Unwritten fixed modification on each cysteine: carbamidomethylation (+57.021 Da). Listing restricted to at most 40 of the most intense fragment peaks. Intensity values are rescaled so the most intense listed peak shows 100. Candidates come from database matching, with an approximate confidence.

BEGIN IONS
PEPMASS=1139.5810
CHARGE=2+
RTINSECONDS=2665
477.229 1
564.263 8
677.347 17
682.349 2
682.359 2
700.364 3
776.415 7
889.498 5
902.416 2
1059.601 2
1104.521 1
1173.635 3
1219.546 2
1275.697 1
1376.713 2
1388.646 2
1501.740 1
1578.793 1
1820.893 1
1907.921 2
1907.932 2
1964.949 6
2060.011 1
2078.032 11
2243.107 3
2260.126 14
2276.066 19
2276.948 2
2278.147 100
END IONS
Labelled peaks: 477.229 (y4+); 564.263 (y5+); 677.347 (y6+); 682.349 (b8-H2O+); 700.364 (b8+); 776.415 (y7+); 889.498 (y8+); 902.416 (b10+); 1059.601 (y10+); 1104.521 (b12+); 1173.635 (y11+); 1388.646 (b15+); 1501.740 (b16+); 2060.011 (y21-NH3+)
Candidate: TVIGSNGASDTTNGILVLSDTNK as its M+1 isotope
Confidence: favoured
Runners-up: TVIGSNGASDTTNGILVLSDTDK - outside chance
Another sequence also explains some of the peaks.
Measured neutral mass: 2277.147 Da (M+1 peak)

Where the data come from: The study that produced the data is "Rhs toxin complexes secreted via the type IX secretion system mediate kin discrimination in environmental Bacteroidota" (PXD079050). The sample originates from Chryseobacterium nematophagum. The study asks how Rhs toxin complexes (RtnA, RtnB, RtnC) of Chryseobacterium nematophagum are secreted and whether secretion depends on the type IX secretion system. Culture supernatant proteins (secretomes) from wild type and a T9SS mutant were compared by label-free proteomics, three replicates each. The protease here was trypsin. Mass spectrometer: timsTOF HT.